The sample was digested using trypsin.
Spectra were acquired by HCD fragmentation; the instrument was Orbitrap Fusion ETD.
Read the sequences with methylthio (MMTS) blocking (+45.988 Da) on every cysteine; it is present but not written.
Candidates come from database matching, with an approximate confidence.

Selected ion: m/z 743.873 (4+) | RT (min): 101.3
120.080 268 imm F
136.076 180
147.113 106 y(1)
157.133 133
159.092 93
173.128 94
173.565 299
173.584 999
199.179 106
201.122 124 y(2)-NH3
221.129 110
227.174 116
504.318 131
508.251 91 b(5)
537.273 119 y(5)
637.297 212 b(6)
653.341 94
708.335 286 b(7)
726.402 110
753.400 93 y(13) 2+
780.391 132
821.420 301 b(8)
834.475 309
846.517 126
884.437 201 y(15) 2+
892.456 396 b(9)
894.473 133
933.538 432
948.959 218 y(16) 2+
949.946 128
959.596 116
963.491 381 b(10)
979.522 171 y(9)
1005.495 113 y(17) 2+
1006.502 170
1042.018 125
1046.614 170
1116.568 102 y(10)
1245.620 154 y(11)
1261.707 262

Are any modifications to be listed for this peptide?
None.

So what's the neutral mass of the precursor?
From (m/z − 1.00728) × 4 we get 2971.463 Da.

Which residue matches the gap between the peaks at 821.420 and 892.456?
A gap of 71.036 fits alanine (A), residue mass 71.037.

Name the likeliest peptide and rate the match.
{"AADHLEALAAIEDFFLEHETLVTSMAK": 0.99}

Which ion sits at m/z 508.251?
The annotation at m/z 508.251 is b(5), which stands for the first 5 residues (AADHL), charge 1+.

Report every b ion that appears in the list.
b5, b6, b7, b8, b9 and b10.